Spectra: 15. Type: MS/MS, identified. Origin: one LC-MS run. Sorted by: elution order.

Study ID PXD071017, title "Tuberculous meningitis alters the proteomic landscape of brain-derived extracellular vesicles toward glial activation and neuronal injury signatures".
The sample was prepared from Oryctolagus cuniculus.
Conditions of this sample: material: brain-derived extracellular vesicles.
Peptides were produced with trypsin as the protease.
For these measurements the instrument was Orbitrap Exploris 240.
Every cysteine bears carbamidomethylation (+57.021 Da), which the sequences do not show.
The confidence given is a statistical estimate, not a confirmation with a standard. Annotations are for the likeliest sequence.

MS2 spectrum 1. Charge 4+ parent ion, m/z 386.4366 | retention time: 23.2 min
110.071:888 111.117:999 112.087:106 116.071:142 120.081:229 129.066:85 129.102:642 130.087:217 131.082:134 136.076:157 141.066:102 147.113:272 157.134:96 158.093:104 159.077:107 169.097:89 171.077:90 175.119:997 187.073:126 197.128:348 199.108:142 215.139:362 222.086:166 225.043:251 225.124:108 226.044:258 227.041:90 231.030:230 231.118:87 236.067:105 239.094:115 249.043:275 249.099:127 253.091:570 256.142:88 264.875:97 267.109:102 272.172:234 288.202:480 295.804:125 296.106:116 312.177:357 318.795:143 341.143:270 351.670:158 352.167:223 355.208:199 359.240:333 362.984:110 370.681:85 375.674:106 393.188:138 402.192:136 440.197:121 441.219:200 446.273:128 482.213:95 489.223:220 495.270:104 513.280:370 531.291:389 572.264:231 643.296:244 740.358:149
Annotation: y1 +R (175.119), y2 +H (312.177), y3 +E (441.219), y4 +M (572.264), y5 +A (643.296), y6 +P (740.358), y6^2 (370.681), b2 +DH (253.091), b3 +V (352.167), b4 +H (489.223), b6^2 +VN (351.670), b7^2 +T (402.192), y1-17 (158.093), b7-18^2 (393.188), immonium H (110.071), immonium R-17 (112.087)
Proposed sequence: DHVHVNTPAMEHR (confidence 99%)
Elemental formula: C64H99N23O20S
Calculated mass: 1541.7157 Da
Explained intensity: 33%

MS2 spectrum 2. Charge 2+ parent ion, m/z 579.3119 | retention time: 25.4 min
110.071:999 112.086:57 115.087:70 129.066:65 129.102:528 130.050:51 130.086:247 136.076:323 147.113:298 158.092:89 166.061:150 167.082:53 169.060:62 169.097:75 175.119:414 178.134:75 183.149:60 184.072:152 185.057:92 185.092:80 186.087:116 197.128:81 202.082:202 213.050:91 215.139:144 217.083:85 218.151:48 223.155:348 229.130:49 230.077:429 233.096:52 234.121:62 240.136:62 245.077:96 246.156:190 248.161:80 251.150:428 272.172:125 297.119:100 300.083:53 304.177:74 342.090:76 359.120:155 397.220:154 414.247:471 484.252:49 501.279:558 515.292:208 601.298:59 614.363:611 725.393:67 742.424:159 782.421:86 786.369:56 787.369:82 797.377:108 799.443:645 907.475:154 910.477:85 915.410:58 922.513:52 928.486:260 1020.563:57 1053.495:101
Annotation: y1 +K (147.113), y2 +T (248.161), y9 (907.475), y10 +L (1020.563), b2 +HL (251.150), b8 (797.377), y1-18 (129.102), y1-17 (130.086), b3-18 (304.177), a2 (223.155), immonium H (110.071)
Proposed sequence: HLASATTDLTK (confidence 99%)
Elemental formula: C49H84N14O18
Calculated mass: 1156.6088 Da
Explained intensity: 30%

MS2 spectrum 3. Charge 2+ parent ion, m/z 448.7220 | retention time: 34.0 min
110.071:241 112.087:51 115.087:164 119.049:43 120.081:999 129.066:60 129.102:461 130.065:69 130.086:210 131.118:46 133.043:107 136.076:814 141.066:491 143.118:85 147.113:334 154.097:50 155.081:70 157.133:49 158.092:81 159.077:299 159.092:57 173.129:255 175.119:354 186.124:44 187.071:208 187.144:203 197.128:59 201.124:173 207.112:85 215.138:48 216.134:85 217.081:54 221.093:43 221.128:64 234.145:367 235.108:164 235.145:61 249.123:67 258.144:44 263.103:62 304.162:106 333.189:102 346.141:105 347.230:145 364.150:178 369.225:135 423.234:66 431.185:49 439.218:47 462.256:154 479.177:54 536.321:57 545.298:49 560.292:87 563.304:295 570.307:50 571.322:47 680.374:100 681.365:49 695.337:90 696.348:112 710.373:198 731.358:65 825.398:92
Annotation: y1 +K (147.113), y2 +S (234.145), y3 +I (347.230), y4 +D (462.256), y5 +T (563.304), y6 +F (710.373), y7 +D (825.398), b2 +AD (187.071), y1-18 (129.102), y1-17 (130.086), y2-18 (216.134), y5-18 (545.298), a2 (159.077), internal DFT-18 (346.141), internal DFT (364.150), internal DFTD (479.177), immonium F (120.081)
Proposed sequence: ADFTDISK (confidence 99%)
Elemental formula: C39H61N9O15
Calculated mass: 895.4287 Da
Explained intensity: 44%

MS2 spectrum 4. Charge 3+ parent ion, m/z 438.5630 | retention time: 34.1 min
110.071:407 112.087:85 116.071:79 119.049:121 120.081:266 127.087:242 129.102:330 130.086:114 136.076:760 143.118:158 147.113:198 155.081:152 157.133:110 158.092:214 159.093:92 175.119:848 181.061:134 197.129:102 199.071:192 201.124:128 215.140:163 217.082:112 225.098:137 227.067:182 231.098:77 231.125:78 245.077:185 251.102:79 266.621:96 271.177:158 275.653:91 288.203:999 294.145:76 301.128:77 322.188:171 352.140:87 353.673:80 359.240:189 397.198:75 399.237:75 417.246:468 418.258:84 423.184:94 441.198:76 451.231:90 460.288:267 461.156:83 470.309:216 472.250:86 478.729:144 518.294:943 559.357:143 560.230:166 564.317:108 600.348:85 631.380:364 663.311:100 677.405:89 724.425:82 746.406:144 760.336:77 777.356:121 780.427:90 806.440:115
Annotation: y1 +R (175.119), y4 +PVV (470.309), b2 +HY (301.128), b3 +C (461.156), b4 +V (560.230), y1-17 (158.092), immonium H (110.071), immonium R-17 (112.087), immonium Y (136.076)
Proposed sequence: HYCVVANPVVR (confidence 99%)
Elemental formula: C58H92N18O15S
Calculated mass: 1312.6710 Da
Explained intensity: 23%

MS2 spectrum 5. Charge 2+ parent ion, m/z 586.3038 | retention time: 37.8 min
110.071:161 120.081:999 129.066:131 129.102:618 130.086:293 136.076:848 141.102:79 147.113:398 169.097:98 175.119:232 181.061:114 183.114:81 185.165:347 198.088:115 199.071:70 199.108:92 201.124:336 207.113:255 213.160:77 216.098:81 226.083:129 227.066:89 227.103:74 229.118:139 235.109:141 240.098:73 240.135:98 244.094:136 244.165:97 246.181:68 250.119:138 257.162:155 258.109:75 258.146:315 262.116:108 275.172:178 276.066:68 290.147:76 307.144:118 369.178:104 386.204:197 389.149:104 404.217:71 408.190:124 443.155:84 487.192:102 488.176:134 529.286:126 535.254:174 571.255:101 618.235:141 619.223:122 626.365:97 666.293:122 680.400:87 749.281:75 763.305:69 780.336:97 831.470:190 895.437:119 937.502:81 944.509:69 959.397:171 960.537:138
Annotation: y1 +K (147.113), y2 +V (246.181), y6 (680.400), y8 +EQ (937.502), b2 +YA (235.109), y1-18 (129.102), y1-17 (130.086), a2 (207.113), immonium Y (136.076)
Proposed sequence: YAEQYSAIVK (confidence 90%)
Elemental formula: C54H82N12O17
Calculated mass: 1170.5921 Da
Explained intensity: 26%
Likely co-fragmented peptide: QDFNMMEQK, 2+, precursor 585.75. Ions: b2 (244.094), y2 (275.172), y3 (404.217), y4 (535.254), y5 (666.293), y6 (780.336)

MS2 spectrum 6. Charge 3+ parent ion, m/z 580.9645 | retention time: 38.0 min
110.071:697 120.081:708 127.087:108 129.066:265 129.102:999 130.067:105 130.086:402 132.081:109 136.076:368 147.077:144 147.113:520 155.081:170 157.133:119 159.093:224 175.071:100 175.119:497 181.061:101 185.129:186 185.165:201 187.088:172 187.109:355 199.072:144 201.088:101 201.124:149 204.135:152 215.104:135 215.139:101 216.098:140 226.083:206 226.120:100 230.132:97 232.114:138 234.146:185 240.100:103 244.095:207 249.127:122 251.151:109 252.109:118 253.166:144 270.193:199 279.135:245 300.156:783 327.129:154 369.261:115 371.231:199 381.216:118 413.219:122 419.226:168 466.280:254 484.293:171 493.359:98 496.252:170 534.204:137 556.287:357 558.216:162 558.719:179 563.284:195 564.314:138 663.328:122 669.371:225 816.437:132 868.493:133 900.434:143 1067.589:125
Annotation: y1 +K (147.113), y3 +HE (413.219), y7 (868.493), y9 +AQ (1067.589), b2 +SS (175.071), y1-18 (129.102), y1-17 (130.086), y2-17^2 (130.067), a2 (147.077), immonium H (110.071)
Proposed sequence: SSEEQIAQLQTLHEK (confidence 90%)
Elemental formula: C73H121N21O28
Calculated mass: 1739.8690 Da
Explained intensity: 24%

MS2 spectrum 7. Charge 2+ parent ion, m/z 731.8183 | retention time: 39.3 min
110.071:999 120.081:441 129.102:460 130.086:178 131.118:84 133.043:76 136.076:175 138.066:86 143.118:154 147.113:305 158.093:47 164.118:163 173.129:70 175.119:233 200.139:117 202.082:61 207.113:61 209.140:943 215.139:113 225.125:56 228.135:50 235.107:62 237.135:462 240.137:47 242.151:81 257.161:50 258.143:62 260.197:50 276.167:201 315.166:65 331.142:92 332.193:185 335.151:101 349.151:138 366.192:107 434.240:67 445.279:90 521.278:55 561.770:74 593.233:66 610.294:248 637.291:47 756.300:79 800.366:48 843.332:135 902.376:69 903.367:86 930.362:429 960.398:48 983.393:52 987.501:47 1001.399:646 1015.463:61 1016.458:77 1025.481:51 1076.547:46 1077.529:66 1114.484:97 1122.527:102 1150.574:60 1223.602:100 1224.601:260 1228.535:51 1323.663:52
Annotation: y1 +R (175.119), y2 +C (335.151), y4 +EE (593.233), y5 +Y (756.300), y6 +S (843.332), y7 +S (930.362), y8 +A (1001.399), y9 +I (1114.484), y10 +N (1228.535), b2 +FS (235.107), b3 +N (349.151), y1-17 (158.093), y8-18 (983.393), b3-18 (331.142), a2 (207.113), internal SNI (315.166), immonium F (120.081), immonium C(cam) (133.043), immonium Y (136.076)
Proposed sequence: FSNIASSYEECR (confidence 99%)
Elemental formula: C61H91N17O23S
Calculated mass: 1461.6194 Da
Explained intensity: 31%

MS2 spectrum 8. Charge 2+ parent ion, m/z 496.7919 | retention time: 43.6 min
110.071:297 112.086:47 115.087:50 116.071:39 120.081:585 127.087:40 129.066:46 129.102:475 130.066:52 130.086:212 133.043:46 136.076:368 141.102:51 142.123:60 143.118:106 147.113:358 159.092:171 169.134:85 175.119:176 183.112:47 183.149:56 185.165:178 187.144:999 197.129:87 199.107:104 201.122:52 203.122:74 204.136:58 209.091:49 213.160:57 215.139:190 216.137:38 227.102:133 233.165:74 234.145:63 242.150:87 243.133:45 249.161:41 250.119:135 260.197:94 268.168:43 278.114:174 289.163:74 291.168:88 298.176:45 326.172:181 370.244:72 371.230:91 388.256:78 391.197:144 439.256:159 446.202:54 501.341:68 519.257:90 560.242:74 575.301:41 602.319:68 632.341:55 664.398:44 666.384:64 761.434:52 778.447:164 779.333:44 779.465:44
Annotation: y1 +K (147.113), y2 +L (260.197), y3 +Q (388.256), y4 +I (501.341), y5 +Y (664.398), y6 +N (778.447), b2 +TI (215.139), y1-18 (129.102), y1-17 (130.086), y3-18 (370.244), y3-17 (371.230), b2-18 (197.129), a2 (187.144), internal INY (391.197), internal NYIQ (519.257), immonium Y (136.076)
Proposed sequence: TINYIQLK (confidence 99%)
Elemental formula: C46H77N11O13
Calculated mass: 991.5702 Da
Explained intensity: 45%

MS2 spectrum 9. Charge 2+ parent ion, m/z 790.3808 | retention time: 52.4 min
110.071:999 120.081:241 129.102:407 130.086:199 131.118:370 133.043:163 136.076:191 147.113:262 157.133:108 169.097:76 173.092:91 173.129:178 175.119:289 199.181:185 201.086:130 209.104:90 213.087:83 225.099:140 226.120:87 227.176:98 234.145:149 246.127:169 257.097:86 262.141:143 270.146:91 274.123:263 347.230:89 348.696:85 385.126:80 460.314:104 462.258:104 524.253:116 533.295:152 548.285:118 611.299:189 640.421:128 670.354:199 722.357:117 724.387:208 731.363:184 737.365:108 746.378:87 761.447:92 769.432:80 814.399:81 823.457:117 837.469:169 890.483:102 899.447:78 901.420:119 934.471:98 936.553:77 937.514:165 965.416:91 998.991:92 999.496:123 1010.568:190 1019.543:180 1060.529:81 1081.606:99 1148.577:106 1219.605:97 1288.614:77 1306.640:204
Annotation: y1 +K (147.113), y2 +S (234.145), y3 +L (347.230), y4 +L (460.314), y7 +TAE (761.447), y8 +E (890.483), y9 +E (1019.543), y10 +E (1148.577), y11 +A (1219.605), y12 +S (1306.640), b2 +LC (274.123), y1-18 (129.102), y1-17 (130.086), y12-18 (1288.614), a2 (246.127), immonium C(cam) (133.043)
Proposed sequence: LCSAEEETAELLSK (confidence 99%)
Elemental formula: C65H110N16O27S
Calculated mass: 1578.7447 Da
Explained intensity: 27%

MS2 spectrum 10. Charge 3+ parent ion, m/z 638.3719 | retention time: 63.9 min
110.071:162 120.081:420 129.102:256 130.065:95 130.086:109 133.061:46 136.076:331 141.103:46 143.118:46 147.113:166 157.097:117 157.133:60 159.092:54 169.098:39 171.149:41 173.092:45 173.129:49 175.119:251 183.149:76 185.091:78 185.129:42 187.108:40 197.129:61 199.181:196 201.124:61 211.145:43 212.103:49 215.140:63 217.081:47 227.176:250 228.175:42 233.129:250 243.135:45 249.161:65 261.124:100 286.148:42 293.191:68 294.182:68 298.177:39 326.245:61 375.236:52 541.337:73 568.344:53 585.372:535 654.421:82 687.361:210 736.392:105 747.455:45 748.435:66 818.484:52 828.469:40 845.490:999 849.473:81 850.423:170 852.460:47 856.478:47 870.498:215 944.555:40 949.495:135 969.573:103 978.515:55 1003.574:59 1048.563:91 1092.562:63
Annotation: y1 +R (175.119), y3 +SL (375.236), y5 +PI (585.372), y5^2 (293.191), y6 +Y (748.435), y7 +P (845.490), y8 +V (944.555), b2 +VK (228.175), b5 +EIA (541.337), b6 +I (654.421), b8 +TD (870.498), b9 +V (969.573), y5-17 (568.344), y7-17 (828.469), b2-17 (211.145), internal PIS (298.177), immonium Y (136.076)
Proposed sequence: VKEIAITDVVPYPISLR (confidence 99%)
Elemental formula: C89H149N21O25
Calculated mass: 1912.1033 Da
Explained intensity: 40%
Likely co-fragmented peptide: SPNELVDDLFK, 2+, precursor 638.83. Ions: y1 (147.113), b2 (185.091), y2 (294.182), y6 (736.392), y7 (849.473), y8 (978.515), y9 (1092.562)

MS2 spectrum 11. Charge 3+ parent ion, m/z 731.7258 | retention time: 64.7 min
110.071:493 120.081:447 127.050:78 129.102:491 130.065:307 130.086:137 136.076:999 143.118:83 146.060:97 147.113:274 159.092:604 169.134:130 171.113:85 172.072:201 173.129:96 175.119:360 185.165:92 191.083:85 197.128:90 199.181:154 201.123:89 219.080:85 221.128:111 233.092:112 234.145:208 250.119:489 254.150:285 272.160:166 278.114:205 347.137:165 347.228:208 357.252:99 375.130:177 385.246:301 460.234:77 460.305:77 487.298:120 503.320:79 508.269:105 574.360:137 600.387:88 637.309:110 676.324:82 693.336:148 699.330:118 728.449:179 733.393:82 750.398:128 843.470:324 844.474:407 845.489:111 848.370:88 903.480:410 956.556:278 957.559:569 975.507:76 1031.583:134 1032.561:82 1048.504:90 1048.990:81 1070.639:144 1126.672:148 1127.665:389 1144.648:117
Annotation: y1 +K (147.113), y2 +S (234.145), y7 (693.336), y9 +PI (903.480), y10 +K (1031.583), y11 +L (1144.648), b2 +NY (278.114), y1-18 (129.102), y1-17 (130.086), b3-18 (347.137), a2 (250.119), immonium Y (136.076)
Proposed sequence: NYSMIVNNLLKPISVEGSSK (confidence 90%)
Elemental formula: C96H161N25O31S
Calculated mass: 2192.1511 Da
Explained intensity: 29%
Likely co-fragmented peptide: GNYGLLDQIQALR, 2+, precursor 730.90. Ions: b2 (172.072), y1 (175.119), y4 (487.298), y5 (600.387), y7 (843.470), y8 (956.556)

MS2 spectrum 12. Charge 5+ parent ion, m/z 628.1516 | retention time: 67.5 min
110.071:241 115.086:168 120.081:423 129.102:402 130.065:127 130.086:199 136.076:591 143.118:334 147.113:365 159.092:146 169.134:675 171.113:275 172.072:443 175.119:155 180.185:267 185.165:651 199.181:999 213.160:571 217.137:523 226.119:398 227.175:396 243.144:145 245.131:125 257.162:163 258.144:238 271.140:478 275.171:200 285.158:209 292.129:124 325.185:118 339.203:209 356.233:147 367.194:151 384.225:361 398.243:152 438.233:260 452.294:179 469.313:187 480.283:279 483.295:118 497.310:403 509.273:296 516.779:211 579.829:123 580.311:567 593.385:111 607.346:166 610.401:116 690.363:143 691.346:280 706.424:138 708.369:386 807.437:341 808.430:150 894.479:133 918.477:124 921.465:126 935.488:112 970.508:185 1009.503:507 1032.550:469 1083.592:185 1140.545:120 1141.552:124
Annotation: y1 +K (147.113), y2 +Q (275.171), y3 +Y (438.233), y4 +A (509.273), y5 +A (580.311), y6 +Q (708.369), y7 +V (807.437), y8 +Q (935.488), y9 +P (1032.550), y9^2 (516.779), b2 +LL (227.175), b4 +GN (398.243), b5 +V (497.310), y1-18 (129.102), y1-17 (130.086), y2-18 (257.162), y2-17 (258.144), y6-17 (691.346), y8-17 (918.477), b5-17 (480.283), a2 (199.181), a5 (469.313), internal LG-28 (143.118), internal LG (171.113), internal GN (172.072), internal VL-28 (185.165), internal VL (213.160), internal PQ (226.119), internal GNV (271.140), internal LGN (285.158), internal YQ (292.129), internal PQV (325.185), internal LGNV (384.225), immonium H (110.071), immonium F (120.081), immonium Y (136.076)
Proposed sequence: LLGNVLVIVLSHHFGKEFTPQVQAAYQK (confidence 90%)
Elemental formula: C147H230N38O38
Calculated mass: 3135.7233 Da
Explained intensity: 69%

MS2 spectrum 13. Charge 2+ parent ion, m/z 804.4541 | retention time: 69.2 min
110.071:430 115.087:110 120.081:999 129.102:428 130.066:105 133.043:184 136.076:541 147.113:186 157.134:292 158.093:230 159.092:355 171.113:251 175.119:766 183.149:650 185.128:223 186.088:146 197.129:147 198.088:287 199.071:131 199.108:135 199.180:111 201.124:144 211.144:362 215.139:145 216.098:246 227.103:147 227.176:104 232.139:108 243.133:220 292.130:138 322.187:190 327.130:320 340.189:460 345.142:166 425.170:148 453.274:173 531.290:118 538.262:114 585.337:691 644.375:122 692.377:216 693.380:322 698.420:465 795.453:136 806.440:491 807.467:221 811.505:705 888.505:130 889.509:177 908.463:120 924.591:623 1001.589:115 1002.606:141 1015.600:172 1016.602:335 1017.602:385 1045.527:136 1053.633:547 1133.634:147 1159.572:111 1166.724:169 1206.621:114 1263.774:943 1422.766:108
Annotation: y1 +R (175.119), y5 (585.337), y6 +L (698.420), y7 +I (811.505), y8 +I (924.591), y9 +E (1053.633), y10 +L (1166.724), y11 +P (1263.774), b2 +QS (216.098), b3 +E (345.142), y1-17 (158.093), b2-18 (198.088), b2-17 (199.071), b3-18 (327.130), b4-17 (425.170), parent-18^2 (795.453), internal EPL (340.189), internal PLEI (453.274)
Proposed sequence: QSEPLEIILPALER (confidence 99%)
Elemental formula: C72H122N18O23
Calculated mass: 1606.8930 Da
Explained intensity: 40%

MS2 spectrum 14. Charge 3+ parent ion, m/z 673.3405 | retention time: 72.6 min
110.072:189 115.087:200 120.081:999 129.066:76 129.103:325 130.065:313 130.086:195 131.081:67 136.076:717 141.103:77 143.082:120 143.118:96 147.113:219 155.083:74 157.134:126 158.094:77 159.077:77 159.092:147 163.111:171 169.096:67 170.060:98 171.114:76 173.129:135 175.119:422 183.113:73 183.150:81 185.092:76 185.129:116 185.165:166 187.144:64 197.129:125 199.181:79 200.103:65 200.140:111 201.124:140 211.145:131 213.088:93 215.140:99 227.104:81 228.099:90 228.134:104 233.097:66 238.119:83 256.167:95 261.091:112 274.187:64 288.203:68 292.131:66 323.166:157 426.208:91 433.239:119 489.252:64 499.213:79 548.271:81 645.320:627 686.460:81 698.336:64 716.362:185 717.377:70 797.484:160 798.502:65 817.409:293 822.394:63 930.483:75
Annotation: y1 +K (147.113), y4 +SQA (433.239), y5 +D (548.271), y6 +P (645.320), y6^2 (323.166), y7 +A (716.362), y8 +T (817.409), y9 +I (930.483), b2 +GT (159.077), y1-18 (129.103), y1-17 (130.086), y2-18 (200.140), y2-17 (201.124), b3-18 (228.099), b7-17 (698.336), a2 (131.081), internal PDSQA (499.213)
Proposed sequence: GTSLENLIMEITAPDSQAK (confidence 90%)
Elemental formula: C85H144N22O32S
Calculated mass: 2017.0038 Da
Explained intensity: 30%

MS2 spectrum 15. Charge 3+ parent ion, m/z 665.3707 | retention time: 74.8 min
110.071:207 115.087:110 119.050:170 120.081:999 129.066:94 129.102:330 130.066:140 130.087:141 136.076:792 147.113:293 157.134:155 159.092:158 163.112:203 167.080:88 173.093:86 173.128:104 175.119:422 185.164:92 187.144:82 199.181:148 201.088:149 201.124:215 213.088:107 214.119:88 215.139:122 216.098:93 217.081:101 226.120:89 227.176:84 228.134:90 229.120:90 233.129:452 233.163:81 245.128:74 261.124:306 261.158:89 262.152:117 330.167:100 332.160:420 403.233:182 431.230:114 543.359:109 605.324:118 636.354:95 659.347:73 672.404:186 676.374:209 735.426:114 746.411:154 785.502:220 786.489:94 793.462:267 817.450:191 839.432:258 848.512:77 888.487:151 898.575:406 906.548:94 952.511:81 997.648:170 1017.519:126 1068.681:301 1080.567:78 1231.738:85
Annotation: y1 +R (175.119), y3 +VE (403.233), y6 +TEI (746.411), y7 +A (817.450), y8 +A (888.487), y9 +E (1017.519), b3 +APG (226.120), b10 (793.462), b11 +L (906.548)
Proposed sequence: APGALLAAAGLAEAATEIVER (confidence 90%)
Elemental formula: C87H148N24O29
Calculated mass: 1993.0844 Da
Explained intensity: 14%